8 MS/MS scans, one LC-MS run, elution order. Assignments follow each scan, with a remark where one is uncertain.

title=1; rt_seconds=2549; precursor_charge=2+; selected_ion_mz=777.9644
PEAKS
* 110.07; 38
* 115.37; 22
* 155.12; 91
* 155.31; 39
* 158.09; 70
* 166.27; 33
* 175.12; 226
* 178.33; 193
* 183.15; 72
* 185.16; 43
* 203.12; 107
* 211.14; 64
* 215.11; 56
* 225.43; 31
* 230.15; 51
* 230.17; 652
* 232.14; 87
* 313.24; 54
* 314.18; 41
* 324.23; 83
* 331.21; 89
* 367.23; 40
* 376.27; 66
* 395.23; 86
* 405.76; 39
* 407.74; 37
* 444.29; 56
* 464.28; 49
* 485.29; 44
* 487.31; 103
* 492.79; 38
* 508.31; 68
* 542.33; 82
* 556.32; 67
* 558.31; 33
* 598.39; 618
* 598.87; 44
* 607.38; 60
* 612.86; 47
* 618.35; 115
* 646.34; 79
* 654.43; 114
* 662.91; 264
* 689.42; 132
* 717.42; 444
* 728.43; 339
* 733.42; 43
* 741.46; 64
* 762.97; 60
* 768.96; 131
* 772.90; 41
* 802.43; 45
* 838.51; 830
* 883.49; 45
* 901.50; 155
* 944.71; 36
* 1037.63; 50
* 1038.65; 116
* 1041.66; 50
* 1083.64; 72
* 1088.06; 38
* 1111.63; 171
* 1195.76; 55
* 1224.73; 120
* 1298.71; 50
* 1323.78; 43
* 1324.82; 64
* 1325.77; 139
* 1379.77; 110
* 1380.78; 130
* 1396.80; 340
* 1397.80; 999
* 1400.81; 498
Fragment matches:
158.09: y1-NH3
175.12: y1
183.15: int(PL-CO)
203.12: a2
211.14: int(PL)
215.11: y2-NH3
230.17: whole tag
232.14: y2
314.18: y3-NH3
324.23: int(PLL)
331.21: y3
395.23: int(PSPL)
444.29: y4
487.31: int(EK(tmt))
508.31: int(PSPLL)
556.32: b8++
598.39: y9++
607.38: int(PSPLLV)
612.86: b9++
618.35: int(MEK(tmt))
654.43: y6
662.91: y10++
689.42: a4
717.42: b4
728.43: y11++
741.46: y7
768.96: parent-H2O++
838.51: y8
883.49: b6-H2O
901.50: b6
1083.64: a8
1111.63: b8
1195.76: y9
1224.73: b9
1323.78: b10
1324.82: y10
Shortlist:
  VMEK(tmt)PSPLLVGR (high, 99%)
Elemental formula: C67[13C]4H124N17[15N]O18S
Order not shown by the fragments: P7-L8

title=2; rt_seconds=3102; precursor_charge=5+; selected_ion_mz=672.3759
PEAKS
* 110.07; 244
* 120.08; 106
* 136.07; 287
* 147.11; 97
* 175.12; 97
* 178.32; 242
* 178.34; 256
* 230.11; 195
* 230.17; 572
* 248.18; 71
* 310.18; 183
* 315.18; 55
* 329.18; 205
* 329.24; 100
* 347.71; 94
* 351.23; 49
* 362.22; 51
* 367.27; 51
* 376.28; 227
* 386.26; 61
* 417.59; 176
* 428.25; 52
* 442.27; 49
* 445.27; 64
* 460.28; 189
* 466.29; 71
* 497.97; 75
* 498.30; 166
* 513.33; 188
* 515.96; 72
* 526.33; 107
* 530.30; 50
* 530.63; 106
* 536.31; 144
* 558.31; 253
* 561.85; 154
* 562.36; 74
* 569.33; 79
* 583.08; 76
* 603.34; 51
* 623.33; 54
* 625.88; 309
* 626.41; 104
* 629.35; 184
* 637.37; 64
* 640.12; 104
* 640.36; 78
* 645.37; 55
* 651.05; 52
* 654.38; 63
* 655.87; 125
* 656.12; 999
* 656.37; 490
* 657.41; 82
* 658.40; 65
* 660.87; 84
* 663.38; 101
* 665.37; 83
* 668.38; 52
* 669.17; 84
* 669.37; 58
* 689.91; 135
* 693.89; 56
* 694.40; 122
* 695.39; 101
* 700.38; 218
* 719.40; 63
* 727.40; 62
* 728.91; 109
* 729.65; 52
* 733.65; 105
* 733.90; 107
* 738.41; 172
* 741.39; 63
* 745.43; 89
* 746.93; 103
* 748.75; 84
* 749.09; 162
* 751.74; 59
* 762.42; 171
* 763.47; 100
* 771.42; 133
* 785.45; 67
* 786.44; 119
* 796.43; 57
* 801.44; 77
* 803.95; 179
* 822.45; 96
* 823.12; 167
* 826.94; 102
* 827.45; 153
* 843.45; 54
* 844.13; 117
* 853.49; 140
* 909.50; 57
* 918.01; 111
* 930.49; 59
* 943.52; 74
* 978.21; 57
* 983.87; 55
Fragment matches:
110.07: H immonium
230.17: whole tag
376.28: y1
513.33: y2
558.31: b3
626.41: y3
629.35: b4
700.38: b5
728.91: y10++
748.75: y15+++
749.09: y15+++ iso1
763.47: y4
771.42: b6
786.44: y16+++
Shortlist:
  (tmt)-AQEAAATQLGLK(tmt)EMPSHC(cam)LVHLHK(tmt) selected as M+1 (fairly high, 90%)
Elemental formula: C139[13C]12H249N38[15N]3O40S2
Protein's organism: Homo sapiens
Order not shown by the fragments: A1-E3, T7-Q8, G10-M14, P15-V20

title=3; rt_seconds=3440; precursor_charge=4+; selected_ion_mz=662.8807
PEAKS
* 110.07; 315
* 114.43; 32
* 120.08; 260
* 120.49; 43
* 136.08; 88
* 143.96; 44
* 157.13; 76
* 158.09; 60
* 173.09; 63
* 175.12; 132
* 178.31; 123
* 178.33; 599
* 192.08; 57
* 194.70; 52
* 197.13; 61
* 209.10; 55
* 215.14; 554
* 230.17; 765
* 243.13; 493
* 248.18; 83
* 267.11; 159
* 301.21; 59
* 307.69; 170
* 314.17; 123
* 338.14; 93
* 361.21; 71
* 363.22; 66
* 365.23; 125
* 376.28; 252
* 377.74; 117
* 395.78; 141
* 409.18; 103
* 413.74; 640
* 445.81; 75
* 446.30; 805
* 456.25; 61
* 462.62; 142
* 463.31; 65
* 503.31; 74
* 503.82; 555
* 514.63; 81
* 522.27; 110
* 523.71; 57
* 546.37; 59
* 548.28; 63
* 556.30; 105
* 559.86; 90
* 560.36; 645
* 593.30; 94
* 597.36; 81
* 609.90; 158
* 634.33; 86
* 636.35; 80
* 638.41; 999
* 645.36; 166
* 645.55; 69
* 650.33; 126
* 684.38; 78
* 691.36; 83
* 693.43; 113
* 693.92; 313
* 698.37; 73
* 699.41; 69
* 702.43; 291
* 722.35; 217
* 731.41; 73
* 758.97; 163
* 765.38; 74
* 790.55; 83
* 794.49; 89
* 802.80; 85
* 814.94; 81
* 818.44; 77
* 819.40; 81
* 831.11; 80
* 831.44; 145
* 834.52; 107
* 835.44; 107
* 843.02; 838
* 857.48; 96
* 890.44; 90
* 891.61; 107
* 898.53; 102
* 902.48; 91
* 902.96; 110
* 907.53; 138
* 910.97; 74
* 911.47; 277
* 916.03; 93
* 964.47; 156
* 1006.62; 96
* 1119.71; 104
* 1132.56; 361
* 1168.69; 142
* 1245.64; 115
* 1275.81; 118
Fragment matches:
110.07: H immonium
209.10: int(AH)
215.14: a2
230.17: whole tag
243.13: b2
267.11: int(HE)
314.17: b3
338.14: int(AHE)
376.28: y1
395.78: y3++
409.18: int(AAHE)
446.30: y4++
503.82: y5++
522.27: b10-H2O++
556.30: b5
560.36: y6++
609.90: y7++
638.41: y8++
693.43: y9-H2O++
693.92: y9-NH3++
698.37: b7
702.43: y9++
758.97: y10++
790.55: y3
794.49: y11++
802.80: y19+++
834.52: y12-NH3++
835.44: b8
843.02: y12++
891.61: y4
898.53: y13-H2O++
907.53: y13++
964.47: b9
1006.62: y5
1119.71: y6
1132.56: b11
1245.64: b12
1275.81: y8
Shortlist:
  LEAELAAHEPAIQGVLDTGK(tmt)K(tmt) (high, 99%)
Elemental formula: C112[13C]8H200N28[15N]2O36
Protein's organism: Homo sapiens
Order not shown by the fragments: L1-E2, E4-L5, G19-K20

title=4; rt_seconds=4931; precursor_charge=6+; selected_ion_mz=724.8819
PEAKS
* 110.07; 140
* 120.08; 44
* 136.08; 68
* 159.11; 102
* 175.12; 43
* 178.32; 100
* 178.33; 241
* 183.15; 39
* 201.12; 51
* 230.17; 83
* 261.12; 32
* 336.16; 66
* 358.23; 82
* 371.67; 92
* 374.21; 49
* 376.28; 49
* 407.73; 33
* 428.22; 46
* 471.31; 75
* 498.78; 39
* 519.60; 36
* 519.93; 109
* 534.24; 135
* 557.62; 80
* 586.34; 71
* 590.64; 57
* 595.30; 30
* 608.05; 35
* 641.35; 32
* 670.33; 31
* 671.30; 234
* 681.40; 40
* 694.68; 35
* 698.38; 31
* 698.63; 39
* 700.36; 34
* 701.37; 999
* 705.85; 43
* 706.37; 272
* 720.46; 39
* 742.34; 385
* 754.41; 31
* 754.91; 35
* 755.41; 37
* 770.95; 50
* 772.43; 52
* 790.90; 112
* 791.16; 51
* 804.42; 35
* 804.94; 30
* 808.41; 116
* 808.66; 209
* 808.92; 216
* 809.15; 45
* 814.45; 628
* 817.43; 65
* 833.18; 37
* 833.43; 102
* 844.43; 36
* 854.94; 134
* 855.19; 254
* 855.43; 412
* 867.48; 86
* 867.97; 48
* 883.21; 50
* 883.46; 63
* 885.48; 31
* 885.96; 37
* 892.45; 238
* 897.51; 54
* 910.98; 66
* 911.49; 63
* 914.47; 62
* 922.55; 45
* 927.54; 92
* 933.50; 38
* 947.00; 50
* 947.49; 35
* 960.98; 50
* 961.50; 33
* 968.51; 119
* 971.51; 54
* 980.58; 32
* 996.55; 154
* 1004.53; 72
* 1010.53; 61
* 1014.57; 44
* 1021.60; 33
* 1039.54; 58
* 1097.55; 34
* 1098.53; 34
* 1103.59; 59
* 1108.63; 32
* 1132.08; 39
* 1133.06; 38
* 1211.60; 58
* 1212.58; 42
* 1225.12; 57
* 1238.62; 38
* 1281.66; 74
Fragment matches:
110.07: H immonium
136.08: Y immonium
175.12: y1
201.12: int(LS)
230.17: whole tag
261.12: int(PY)
336.16: y5++
358.23: b1
371.67: y6++
374.21: y3
428.22: y7++
471.31: b2
534.24: y4
586.34: b3
595.30: y15+++
670.33: y11++
671.30: y5
701.37: b4
705.85: y12++
742.34: y6
814.45: b5
855.43: y7
892.45: y15++
927.54: b6
960.98: y16++
968.51: y8
996.55: b7-H2O
1014.57: b7
1097.55: y9
1211.60: y10
Shortlist:
  (tmt)-QIDDILSVASVRPAVLQVEC(cam)HPYLAQNELIAHC(cam)QAR selected as M+1 (high, 98%)
Elemental formula: C186[13C]4H309N54[15N]O57S2
Protein's organism: Homo sapiens
Order not shown by the fragments: V8-C20, P22-L24, Q34-A35

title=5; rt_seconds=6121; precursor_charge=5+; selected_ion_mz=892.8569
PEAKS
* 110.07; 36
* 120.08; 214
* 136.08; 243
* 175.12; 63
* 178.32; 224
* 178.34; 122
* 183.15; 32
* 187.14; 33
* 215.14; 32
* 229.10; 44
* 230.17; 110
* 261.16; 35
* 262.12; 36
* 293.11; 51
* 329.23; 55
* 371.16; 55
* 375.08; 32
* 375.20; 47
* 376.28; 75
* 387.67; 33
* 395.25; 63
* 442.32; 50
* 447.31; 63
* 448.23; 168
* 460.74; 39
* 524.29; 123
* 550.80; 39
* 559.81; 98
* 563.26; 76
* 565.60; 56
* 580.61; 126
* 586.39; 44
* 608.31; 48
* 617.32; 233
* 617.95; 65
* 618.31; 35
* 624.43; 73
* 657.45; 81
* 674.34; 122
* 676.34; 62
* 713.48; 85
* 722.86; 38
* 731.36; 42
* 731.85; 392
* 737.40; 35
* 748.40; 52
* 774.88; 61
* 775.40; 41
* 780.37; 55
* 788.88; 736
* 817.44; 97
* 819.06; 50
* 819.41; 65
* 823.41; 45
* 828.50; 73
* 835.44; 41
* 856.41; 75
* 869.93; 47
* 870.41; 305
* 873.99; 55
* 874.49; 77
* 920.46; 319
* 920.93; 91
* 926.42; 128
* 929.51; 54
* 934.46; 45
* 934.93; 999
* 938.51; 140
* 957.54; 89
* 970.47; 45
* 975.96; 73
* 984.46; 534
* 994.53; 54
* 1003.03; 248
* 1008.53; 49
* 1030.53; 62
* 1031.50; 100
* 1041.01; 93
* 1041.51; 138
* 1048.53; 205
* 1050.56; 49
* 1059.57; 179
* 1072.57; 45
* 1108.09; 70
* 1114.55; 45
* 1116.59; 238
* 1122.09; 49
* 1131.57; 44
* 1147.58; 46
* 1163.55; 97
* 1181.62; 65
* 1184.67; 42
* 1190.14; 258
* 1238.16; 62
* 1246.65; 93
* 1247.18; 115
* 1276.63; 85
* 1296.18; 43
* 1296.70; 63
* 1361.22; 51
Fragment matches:
120.08: F immonium
136.08: Y immonium
175.12: y1
230.17: whole tag
261.16: int(LF)
262.12: int(FN)
293.11: int(YE)
375.20: int(LFN)
395.25: b3++
448.23: y3
460.74: y7++
524.29: b5++
550.80: b6-H2O++
559.81: b6++
563.26: y4
608.31: b7-H2O++
617.32: b7++
674.34: b8++
676.34: y5
713.48: int(ELK(tmt)L)
722.86: b9-H2O++
731.85: b9++
780.37: b10-NH3++
788.88: b10++
817.44: y11++
823.41: y6
870.41: b11++
873.99: y12++
874.49: y12++ iso1
920.46: y7
926.42: b12-NH3++
929.51: y13-H2O++
934.93: b12++
938.51: y13++
975.96: b13-NH3++
984.46: b13++
994.53: y14-NH3++
1003.03: y14++
1030.53: b5-NH3
1031.50: y8-NH3
1041.01: b14++
1041.51: b14++ iso1
1048.53: y8
1050.56: y15-H2O++
1059.57: y15++
1108.09: y16-NH3++
1114.55: b15++
1116.59: y16++
1163.55: y9
1181.62: y17-NH3++
1190.14: y17++
1238.16: y18-NH3++
1276.63: y10
Shortlist:
  (tmt)-SK(tmt)DEEADNDNYEVLFNLEELK(tmt)LDQPFIDC(cam)IR selected as M+1 (high, 98%)
Elemental formula: C188[13C]12H311N44[15N]3O65S
Protein's organism: Homo sapiens
Order not shown by the fragments: S1-D3, C29-I30

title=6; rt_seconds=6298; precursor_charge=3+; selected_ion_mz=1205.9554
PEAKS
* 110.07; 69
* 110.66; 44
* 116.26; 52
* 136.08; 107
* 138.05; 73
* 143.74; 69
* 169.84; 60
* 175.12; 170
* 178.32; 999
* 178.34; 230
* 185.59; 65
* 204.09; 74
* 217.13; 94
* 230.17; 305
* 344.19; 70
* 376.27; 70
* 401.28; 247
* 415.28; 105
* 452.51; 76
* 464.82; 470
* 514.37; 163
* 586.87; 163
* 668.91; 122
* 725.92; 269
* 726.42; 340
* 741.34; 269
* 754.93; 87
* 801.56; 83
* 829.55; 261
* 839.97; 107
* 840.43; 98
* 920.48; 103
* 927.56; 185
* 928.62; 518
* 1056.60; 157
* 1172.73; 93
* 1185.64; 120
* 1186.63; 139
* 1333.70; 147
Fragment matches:
136.08: Y immonium
175.12: y1
230.17: whole tag
401.28: y3
415.28: b3++
464.82: b4++
514.37: y4
586.87: b6++
725.92: b8++
726.42: b8++ iso1
801.56: a3
829.55: b3
839.97: b11++
927.56: y8
928.62: b4
1056.60: y9
1172.73: b6
1185.64: y10
Shortlist:
  (tmt)-EK(tmt)IVPFYN(deam)GGNC(cam)VTDEFEEGIQDIILR selected as M+1 (fairly high, 85%)
Elemental formula: C156[13C]8H254N36[15N]2O51S
Protein's organism: Homo sapiens
Order not shown by the fragments: E1-I3, P5-F6, Y7-N8, G9-N11, C12-F17, G20-D23

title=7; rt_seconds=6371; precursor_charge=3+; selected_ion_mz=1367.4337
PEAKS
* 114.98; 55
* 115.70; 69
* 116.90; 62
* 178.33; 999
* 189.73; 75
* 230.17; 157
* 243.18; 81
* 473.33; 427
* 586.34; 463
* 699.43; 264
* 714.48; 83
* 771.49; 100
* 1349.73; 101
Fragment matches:
230.17: whole tag
473.33: y2
586.34: b3
699.43: b4
771.49: y5
Shortlist:
  (tmt)-IQDLPPVDLSLVN(deam)K(tmt)DENAIYFLGNSLGLQPK(tmt) selected as M+1 (very low, 20%)
  (tmt)-IQDLPPVDLSLVNK(tmt)DEN(deam)AIYFLGNSLGLQPK(tmt) selected as M+1 (very low, 20%)
  (tmt)-IQDLPPVDLSLVNK(tmt)DENAIYFLGN(deam)SLGLQPK(tmt) selected as M+1 (very low, 15%)

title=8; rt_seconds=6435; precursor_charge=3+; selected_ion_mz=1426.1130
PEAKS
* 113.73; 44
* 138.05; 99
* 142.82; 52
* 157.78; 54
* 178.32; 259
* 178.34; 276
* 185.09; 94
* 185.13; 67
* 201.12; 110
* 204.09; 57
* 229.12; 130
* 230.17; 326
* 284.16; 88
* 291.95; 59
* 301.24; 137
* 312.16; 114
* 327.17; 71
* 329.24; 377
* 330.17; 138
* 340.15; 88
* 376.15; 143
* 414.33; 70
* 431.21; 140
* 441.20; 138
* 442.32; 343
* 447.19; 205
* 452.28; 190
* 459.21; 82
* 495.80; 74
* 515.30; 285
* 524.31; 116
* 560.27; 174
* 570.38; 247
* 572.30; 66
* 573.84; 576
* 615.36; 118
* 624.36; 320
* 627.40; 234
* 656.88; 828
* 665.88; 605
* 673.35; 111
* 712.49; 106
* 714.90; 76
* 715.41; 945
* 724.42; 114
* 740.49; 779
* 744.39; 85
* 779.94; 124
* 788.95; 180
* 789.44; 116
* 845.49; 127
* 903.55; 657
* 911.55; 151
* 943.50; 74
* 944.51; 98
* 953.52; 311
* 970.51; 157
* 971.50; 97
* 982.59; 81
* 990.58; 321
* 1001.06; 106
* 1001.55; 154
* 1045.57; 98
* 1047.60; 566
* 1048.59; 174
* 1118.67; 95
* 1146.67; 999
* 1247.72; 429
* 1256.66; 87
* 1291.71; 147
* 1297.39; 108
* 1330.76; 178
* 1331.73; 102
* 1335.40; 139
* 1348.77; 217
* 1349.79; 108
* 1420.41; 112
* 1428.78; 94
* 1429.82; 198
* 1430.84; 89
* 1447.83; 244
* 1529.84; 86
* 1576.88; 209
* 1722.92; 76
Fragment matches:
230.17: whole tag
301.24: a1
312.16: int(TVE-H2O)
329.24: b1
330.17: int(TVE)
376.15: int(PDY)
414.33: a2
431.21: int(TTVE)
442.32: b2
447.19: int(PDYA)
560.27: int(PDYAI)
570.38: b3
627.40: b4
673.35: int(PDYAIL)
712.49: a5
740.49: b5
903.55: b6
970.51: y9
990.58: b7
1047.60: b8
1146.67: b9
1247.72: b10
1330.76: b11-H2O
1331.73: b11-NH3
1348.77: b11
1429.82: b12-H2O
1447.83: b12
1529.84: y12
1576.88: b13
Shortlist:
  (tmt)-VIQGLYSGVTTVELDTLAAETAATLTTK(tmt)HPDYAILAA (fairly high, 90%)
Elemental formula: C187[13C]8H317N43[15N]2O61
Protein's organism: Homo sapiens
Order not shown by the fragments: L14-L25, T26-K28, H29-A37

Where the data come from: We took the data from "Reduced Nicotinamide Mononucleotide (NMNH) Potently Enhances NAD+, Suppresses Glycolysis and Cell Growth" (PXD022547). This sample is of Homo sapiens origin. The protease here was trypsin. MS instrument: Orbitrap Fusion Lumos | fragmentation: HCD.